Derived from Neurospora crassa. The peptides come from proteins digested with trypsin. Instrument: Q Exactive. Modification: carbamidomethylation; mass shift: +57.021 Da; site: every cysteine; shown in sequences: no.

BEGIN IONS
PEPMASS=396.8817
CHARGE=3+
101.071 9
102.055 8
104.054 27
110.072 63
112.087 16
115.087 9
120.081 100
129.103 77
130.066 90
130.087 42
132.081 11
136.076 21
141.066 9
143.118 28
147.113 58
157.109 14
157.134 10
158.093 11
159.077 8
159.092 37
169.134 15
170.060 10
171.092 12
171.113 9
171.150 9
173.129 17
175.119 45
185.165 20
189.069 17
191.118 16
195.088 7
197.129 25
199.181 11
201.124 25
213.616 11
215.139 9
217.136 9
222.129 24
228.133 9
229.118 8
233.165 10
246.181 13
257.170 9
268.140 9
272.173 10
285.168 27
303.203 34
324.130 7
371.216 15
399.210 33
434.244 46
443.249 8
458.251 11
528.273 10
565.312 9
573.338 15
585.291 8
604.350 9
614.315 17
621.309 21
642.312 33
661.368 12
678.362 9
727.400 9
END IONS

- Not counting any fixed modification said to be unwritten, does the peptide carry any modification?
  No, nothing to report.

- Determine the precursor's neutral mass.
  With 1.00728 as the proton mass, (m/z − 1.00728) × 3 = 1187.623 Da.

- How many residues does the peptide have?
  Residues: 11.

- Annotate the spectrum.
  147.11  y1 +K
246.18  y2 +V
303.20  y3 +G
434.24  y4 +M
604.35  y6 +GI
661.37  y7 +G
285.17  b2 +RQ
528.27  b4 +WG
585.29  b5 +G
642.31  b6 +G
129.10  y1-18
130.09  y1-17
268.14  b2-17
257.17  a2
443.25  a3
614.32  a6
228.13  internal GGI
101.07  imm. Q
104.05  imm. M
112.09  imm. R-17
159.09  imm. W

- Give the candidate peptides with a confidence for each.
  RQWGGGIMGVK (0.99)